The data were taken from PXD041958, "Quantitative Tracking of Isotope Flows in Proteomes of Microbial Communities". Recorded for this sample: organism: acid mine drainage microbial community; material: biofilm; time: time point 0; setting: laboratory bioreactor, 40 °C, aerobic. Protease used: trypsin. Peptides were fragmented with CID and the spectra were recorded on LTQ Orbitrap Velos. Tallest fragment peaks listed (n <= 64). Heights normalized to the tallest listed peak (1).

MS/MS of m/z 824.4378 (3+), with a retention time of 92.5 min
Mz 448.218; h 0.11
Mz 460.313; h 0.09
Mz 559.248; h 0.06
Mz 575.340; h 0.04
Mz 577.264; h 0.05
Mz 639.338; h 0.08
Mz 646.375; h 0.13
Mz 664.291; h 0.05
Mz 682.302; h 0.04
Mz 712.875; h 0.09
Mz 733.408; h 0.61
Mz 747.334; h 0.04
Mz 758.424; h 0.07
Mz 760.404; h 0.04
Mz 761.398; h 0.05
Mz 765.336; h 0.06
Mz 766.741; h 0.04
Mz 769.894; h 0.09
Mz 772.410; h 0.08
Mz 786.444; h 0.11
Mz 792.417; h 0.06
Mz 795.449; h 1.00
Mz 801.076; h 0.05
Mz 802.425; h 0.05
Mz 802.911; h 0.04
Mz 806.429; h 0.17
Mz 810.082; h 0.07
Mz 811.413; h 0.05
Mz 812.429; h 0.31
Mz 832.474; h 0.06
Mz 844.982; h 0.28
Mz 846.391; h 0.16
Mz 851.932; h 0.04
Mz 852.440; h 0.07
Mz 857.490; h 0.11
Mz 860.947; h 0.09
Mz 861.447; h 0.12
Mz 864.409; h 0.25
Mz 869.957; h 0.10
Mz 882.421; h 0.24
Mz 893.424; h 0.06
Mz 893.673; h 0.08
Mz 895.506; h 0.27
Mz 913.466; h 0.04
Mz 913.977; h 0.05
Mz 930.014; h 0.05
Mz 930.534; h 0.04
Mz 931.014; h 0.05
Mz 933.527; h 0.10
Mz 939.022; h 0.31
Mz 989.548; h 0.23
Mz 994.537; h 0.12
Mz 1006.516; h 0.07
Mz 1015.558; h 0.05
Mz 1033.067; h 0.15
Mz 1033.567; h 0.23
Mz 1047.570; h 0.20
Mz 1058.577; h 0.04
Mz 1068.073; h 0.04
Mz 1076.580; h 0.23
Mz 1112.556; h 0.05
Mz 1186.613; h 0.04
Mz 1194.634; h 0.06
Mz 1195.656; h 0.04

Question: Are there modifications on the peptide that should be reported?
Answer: Modifications to report: none.

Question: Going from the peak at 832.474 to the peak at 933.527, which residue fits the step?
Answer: Spacing 101.053 -> threonine (T), residue mass 101.048.

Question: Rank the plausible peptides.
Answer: VGYSSTSTVPAKVFNTVSADLSIK, probability 99%

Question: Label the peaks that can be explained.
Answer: y15++ (795.449), y7+ (733.408), y18++ (939.022), y16++ (844.982), y17++ (895.506), b9-H2O+ (864.409), b9+ (882.421), y21++ (1076.580), y19++ (989.548), y20++ isotope (1033.567), y10+ (1047.570), y20++ (1033.067), y6+ (646.375), b17-NH3++ (861.447), y15-H2O++ (786.444), b17++ (869.957), y9+ (933.527), b17-H2O++ (860.947), b15++ (769.894), b14++ (712.875), y4+ (460.313), b13++ (639.338), y22+++ (772.410), y11+ (1194.634), b8-H2O+ (765.336), y8+ (832.474), b16-H2O++ (811.413), b6-H2O+ (577.264), y18-H2O++ (930.014), b7-H2O+ (664.291), b7+ (682.302), y21-NH3++ (1068.073), b18++ (913.466), y23++ (1186.613), y5+ (575.340)